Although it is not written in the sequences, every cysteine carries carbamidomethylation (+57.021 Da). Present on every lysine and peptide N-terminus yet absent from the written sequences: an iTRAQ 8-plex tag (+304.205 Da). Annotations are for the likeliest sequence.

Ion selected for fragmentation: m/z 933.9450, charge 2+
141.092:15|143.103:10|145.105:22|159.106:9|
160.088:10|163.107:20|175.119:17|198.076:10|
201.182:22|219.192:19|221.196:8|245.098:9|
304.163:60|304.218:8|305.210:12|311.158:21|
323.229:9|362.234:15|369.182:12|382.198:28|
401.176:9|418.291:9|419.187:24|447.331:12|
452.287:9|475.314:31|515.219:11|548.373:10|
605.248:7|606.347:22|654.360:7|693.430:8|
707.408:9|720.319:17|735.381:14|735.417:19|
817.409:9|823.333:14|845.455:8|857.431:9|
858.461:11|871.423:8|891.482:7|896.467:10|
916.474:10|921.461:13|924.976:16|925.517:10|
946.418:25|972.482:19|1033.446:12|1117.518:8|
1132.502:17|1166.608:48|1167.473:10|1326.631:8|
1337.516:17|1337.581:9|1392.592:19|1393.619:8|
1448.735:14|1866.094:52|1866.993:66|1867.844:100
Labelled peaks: 175.119 = y1, 304.163 = y2, 419.187 = y3, 720.319 = y6, 946.418 = y8, 1033.446 = y9, 1132.502 = y10, 1392.592 = y12, 362.234 = b1, 475.314 = b2, 606.347 = b3, 1448.735 = b11, 401.176 = y3-18, 447.331 = a2, 305.210 = cleaved tag
Matches:
  GLMEVSPESVDDER [99%]
Theoretical neutral mass: 1865.8984 Da
Mass error: -12.3 ppm
Intensity explained: 28%
Bonds covered: 10 of 13
Observed mass: 1865.875 Da
Order not shown by the fragments: P7-E8, S9-D11

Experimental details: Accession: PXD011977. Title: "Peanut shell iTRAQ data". The sample originates from Arachis hypogaea. Experimental condition: run type: fraction series; material: shell; extract: high-pH reversed-phase peptide fraction; itraq channels: mixed treatment conditions. Digestion was done with trypsin. MS/MS acquired on TripleTOF 5600.